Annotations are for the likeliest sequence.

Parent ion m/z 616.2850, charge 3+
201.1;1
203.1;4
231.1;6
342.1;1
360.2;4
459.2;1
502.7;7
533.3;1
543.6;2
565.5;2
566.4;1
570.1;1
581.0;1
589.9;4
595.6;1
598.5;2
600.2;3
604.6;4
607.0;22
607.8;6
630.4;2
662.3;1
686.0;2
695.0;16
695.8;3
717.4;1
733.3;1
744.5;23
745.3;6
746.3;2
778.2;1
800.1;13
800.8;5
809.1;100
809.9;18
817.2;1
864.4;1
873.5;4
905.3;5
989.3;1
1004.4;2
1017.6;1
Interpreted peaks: 630.4: y10^2 | 695.0: y11^2 +E | 744.5: y12^2 +V | 809.1: y13^2 +E | 873.5: y14^2 +E | 231.1: b2 +TE | 360.2: b3 +E | 686.0: y11-H2O^2 | 800.1: y13-H2O^2 | 203.1: a2
Shortlist:
1. TEEVEEPLEEEEEKK (0.99)
Mods: none
Elemental formula: C77H123N17O35
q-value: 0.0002
Measured neutral mass: 1845.833 Da
Order not fixed by the main ion series: E6-K15

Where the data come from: Sample source (organism): Magallana gigas. The sample: material: gill mitochondria; extract: phosphoprotein-enriched mitochondrial proteins. Proteolysis: trypsin. Fragment tolerance: 0.5 m/z.